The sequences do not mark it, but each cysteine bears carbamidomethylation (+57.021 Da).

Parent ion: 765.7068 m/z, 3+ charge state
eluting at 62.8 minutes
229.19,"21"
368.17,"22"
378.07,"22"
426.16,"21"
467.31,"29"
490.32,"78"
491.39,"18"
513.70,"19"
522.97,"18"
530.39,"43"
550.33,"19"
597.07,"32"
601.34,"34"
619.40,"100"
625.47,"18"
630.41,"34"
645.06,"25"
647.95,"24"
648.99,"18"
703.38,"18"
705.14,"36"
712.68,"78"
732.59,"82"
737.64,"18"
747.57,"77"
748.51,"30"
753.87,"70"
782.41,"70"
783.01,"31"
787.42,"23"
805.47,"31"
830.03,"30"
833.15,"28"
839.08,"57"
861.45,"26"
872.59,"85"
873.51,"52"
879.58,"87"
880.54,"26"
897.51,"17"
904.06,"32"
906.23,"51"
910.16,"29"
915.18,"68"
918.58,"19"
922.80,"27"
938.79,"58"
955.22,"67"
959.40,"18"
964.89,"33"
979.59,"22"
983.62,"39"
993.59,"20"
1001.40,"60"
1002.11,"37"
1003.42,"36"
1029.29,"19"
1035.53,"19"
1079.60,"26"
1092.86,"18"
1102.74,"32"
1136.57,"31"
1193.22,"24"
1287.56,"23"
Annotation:
490.32	y4
619.40	y5
732.59	y6
879.58	y7
1136.57	y9
647.95	y11²⁺
712.68	y12²⁺
915.18	y15²⁺
964.89	y16²⁺
368.17	b3
467.31	b4
630.41	b5
872.59	b7
1102.74	b9
645.06	b11²⁺
782.41	b13²⁺
839.08	b14²⁺
1029.29	y17-H2O²⁺
830.03	b14-H2O²⁺
491.39	y4 isotope
873.51	b7 isotope
880.54	y7 isotope
Possible peptides:
1) YGFVYELETGEQFLETIEK, 99%
Mass error: -0.4 ppm
Explained intensity: 45%
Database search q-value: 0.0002
Species: Rattus norvegicus
Order not shown by the fragments: Y1-F3, E6-L7, T16-K19

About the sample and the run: Biological source: Rattus norvegicus. The sample: strain: Brown Norway; material: retina. Protein cleavage by trypsin. Acquisition instrument: LTQ Orbitrap Velos. Expect fragment mass errors of up to 0.5 m/z.